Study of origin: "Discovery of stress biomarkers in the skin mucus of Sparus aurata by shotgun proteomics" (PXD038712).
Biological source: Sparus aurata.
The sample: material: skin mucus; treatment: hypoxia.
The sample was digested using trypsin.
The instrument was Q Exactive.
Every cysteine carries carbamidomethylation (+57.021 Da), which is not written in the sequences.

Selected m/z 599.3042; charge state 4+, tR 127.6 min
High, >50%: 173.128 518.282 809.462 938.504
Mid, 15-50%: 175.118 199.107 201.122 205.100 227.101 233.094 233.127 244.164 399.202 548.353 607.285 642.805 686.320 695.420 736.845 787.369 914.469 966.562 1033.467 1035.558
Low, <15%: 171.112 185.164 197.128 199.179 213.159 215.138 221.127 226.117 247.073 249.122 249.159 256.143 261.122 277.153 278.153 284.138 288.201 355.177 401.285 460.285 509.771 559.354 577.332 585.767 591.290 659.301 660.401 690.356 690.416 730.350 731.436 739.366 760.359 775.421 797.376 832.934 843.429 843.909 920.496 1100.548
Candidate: QFGYIVLTTSAGIMDHEEARR - 90%
Mods: none
Chemical formula: C104H164N30O33S
Theoretical neutral mass: 2393.1798 Da
Error: +3.3 ppm
Explained intensity: 17%
Source protein: Small ribosomal subunit protein uS8 (RPS15A, A0A671U874)
Protein positions: 170-190
Neutral mass: 2393.188 Da
Residues the ladder does not order: Q1-V6, G12-D15, H16-R20
Ions assigned:
175.118,y1+
399.202,y6++
607.285,y10++
642.805,y11++
686.320,y12++
736.845,y13++
787.369,y14++
843.909,y15++
591.290,b5-H2O+
690.356,b6-H2O+